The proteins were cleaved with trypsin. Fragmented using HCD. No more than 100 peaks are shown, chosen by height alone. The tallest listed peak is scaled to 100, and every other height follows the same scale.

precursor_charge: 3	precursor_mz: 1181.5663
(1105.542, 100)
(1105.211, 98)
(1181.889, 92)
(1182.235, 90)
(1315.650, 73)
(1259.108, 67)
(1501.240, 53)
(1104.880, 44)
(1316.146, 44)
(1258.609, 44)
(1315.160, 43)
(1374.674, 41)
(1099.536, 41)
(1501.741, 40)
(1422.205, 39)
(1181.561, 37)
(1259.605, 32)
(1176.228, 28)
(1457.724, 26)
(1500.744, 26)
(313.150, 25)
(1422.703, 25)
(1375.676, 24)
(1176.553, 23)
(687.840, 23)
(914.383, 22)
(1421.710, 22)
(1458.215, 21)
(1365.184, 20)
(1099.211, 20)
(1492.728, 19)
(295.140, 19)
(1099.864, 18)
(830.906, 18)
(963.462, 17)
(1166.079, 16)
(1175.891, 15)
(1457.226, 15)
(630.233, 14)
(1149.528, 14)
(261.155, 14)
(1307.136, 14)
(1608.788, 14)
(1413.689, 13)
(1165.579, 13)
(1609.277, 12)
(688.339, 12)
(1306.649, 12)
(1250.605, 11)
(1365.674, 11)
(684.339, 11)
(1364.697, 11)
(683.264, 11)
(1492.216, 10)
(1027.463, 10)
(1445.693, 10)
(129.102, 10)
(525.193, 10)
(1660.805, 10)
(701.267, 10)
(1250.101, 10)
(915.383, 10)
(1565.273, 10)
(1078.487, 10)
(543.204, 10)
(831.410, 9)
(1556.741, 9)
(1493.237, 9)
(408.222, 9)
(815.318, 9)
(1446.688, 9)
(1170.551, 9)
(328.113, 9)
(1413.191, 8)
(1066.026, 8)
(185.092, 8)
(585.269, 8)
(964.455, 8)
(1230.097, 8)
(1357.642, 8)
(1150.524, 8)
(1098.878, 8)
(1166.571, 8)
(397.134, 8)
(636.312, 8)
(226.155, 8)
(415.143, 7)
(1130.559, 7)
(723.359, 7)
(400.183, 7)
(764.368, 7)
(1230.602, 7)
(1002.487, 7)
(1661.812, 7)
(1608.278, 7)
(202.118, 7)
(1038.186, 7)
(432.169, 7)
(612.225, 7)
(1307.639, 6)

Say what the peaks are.
1105.542 = y31+++ 2nd isotope, 1105.211 = y31+++ isotope, 1181.889 = precursor+++ isotope, 1259.108 = y23++ isotope, 1501.240 = y28++ isotope, 1104.880 = y31+++, 1258.609 = y23++, 1315.160 = y24++, 1374.674 = y12, 1501.741 = y28++ 2nd isotope, 1422.205 = y26++ isotope, 1181.561 = precursor+++, 1259.605 = y23++ 2nd isotope, 1176.228 = precursor-NH3+++ isotope, 1457.724 = y27++ isotope, 1500.744 = y28++, 313.150 = internal-PSQ, 1422.703 = y26++ 2nd isotope, 1375.676 = y12 isotope, 1176.553 = precursor-NH3+++ 2nd isotope, 687.840 = y12++, 914.383 = b9, 1421.710 = y26++, 1458.215 = y27++ 2nd isotope, 1492.728 = y28-NH3++ isotope, 295.140 = internal-PSQ-H2O, 830.906 = y15++, 963.462 = y8, 1166.079 = y21++ isotope, 1175.891 = precursor-NH3+++, 1457.226 = y27++, 630.233 = b6, 1149.528 = y10, 261.155 = y2, 1608.788 = y30++ isotope, 1413.689 = y26-NH3++ isotope, 1165.579 = y21++, 1609.277 = y30++ 2nd isotope, 688.339 = y12++ isotope, 1306.649 = y24-NH3++, 1250.605 = y23-NH3++ isotope, 1364.697 = y25++, 683.264 = b7-H2O, 1492.216 = y28-NH3++, 1027.463 = b10, 1445.693 = y13, 129.102 = y1-H2O, 525.193 = b5-H2O, 1660.805 = y15, 701.267 = b7, 1250.101 = y23-NH3++, 915.383 = b9 isotope, 1078.487 = y9, 543.204 = b5, 831.410 = y15++ isotope, 1556.741 = y14-NH3, 1493.237 = y28-NH3++ 2nd isotope, 408.222 = y3, 815.318 = b8, 1446.688 = y13 isotope, 328.113 = b3, 1413.191 = y26-NH3++, 1066.026 = y19++, 185.092 = internal-PS, 1230.097 = y22++, 1357.642 = y12-NH3, 1150.524 = y10 isotope, 397.134 = b4-H2O, 636.312 = y5, 226.155 = internal-PK, 415.143 = b4, 723.359 = y13++, 400.183 = internal-PSQS, 764.368 = y6, 1230.602 = y22++ isotope, 1661.812 = y15 isotope, 1608.278 = y30++, 612.225 = b6-H2O

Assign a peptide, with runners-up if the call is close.
DDPSQSANVLGEAQKLNDSQAPKADAQQNNFNK
Est. probability: 99%
Close rivals: none found